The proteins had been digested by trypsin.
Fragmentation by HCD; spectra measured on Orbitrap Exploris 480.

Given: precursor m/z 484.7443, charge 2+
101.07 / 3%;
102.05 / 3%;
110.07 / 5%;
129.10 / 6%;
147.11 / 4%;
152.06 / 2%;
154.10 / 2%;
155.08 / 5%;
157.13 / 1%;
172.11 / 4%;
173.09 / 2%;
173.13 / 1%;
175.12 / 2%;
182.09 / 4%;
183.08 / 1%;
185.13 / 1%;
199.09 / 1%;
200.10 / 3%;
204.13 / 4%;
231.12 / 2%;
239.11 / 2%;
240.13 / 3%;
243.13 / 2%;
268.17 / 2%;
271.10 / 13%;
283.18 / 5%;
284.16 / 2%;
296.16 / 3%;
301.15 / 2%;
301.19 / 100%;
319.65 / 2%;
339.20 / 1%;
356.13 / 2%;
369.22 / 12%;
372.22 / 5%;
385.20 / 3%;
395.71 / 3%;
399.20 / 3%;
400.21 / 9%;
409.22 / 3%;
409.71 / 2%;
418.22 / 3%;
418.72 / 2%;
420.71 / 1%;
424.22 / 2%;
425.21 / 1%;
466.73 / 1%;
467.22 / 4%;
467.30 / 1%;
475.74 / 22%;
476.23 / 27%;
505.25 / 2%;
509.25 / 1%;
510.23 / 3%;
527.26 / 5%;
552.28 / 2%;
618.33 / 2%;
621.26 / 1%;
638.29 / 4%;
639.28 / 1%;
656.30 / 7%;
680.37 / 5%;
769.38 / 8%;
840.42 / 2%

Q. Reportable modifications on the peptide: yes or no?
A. Modifications to report: none.

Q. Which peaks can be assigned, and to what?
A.
m/z 271.10: y2
m/z 399.20: y3
m/z 527.26: y4
m/z 656.30: y5
m/z 769.38: y6
m/z 385.20: y6++
m/z 840.42: y7
m/z 420.71: y7++
m/z 200.10: b2
m/z 418.22: b7++
m/z 509.25: y4-H2O
m/z 510.23: y4-NH3
m/z 638.29: y5-H2O
m/z 319.65: y5-H2O++
m/z 182.09: b2-H2O
m/z 183.08: b2-NH3
m/z 296.16: b3-NH3
m/z 424.22: b4-H2O
m/z 425.21: b4-NH3
m/z 552.28: b5-H2O
m/z 680.37: b6-H2O
m/z 409.22: b7-H2O++
m/z 409.71: b7-NH3++
m/z 101.07: a1
m/z 172.11: a2
m/z 475.74: precursor-H2O++
m/z 476.23: precursor-NH3++
m/z 157.13: int(AL-CO)
m/z 185.13: int(AL)
m/z 243.13: int(LE)
m/z 102.05: imm. E
m/z 110.07: imm. H

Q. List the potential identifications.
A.
1) QALEQKHD	very strong, 99%

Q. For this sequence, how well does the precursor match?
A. We calculate m/z 484.7434, so the error is +1.8 ppm.